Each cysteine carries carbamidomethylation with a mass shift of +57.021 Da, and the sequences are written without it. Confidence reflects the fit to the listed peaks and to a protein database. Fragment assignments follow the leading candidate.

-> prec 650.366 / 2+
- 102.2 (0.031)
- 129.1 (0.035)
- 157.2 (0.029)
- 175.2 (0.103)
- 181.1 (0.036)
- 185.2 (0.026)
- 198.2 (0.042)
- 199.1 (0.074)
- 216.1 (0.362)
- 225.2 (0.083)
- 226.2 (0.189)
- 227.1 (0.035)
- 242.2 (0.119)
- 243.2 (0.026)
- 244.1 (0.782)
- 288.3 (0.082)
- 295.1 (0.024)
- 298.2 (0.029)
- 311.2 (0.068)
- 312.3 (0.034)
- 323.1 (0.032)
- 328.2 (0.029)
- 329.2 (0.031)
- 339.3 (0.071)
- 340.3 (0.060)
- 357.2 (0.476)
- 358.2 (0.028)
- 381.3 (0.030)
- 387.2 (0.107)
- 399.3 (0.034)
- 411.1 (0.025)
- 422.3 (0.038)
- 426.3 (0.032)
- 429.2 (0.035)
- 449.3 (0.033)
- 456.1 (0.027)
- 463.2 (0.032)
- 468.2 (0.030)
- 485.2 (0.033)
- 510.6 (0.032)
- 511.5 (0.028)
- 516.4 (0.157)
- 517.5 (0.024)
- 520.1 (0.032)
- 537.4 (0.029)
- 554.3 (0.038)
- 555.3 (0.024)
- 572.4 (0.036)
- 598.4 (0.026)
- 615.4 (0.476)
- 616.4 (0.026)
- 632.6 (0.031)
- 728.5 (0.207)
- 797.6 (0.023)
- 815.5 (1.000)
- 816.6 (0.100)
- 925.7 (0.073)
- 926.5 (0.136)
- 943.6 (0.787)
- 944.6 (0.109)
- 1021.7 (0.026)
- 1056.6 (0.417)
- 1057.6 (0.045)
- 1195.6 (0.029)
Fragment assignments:
175.2 y1 +R
288.3 y2 +L
387.2 y3 +V
516.4 y4 +E
615.4 y5 +V
728.5 y6 +I
815.5 y7 +S
943.6 y8 +Q
1056.6 y9 +L
244.1 b2 +NE
357.2 b3 +L
485.2 b4 +Q
572.4 b5 +S
157.2 y1-H2O
598.4 y5-NH3
797.6 y7-H2O
925.7 y8-H2O
926.5 y8-NH3
226.2 b2-H2O
339.3 b3-H2O
468.2 b4-NH3
554.3 b5-H2O
216.1 a2
329.2 a3
358.2 b3 M+1
517.5 y4 M+1
616.4 y5 M+1
816.6 y7 M+1
944.6 y8 M+1
1057.6 y9 M+1
Suggested sequence: NELQSIVEVLR - 99%
Modifications: none; Elemental formula: C56H98N16O19; Theoretical neutral mass: 1298.7194 Da; Share of listed intensity explained: 82%; Bonds covered: 9 of 10; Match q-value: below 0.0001; Protein's organism: Salmonella phage; Order not fixed by the main ion series: N1-E2

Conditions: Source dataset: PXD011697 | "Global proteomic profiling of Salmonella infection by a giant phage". The sample analysed here came from Salmonella phage SPN3US. Sample conditions: material: cells; medium: M9CA medium with glucose. The digesting enzyme was trypsin. For these measurements the instrument was Orbitrap Fusion Lumos. Expect fragment mass errors of up to 0.5 m/z.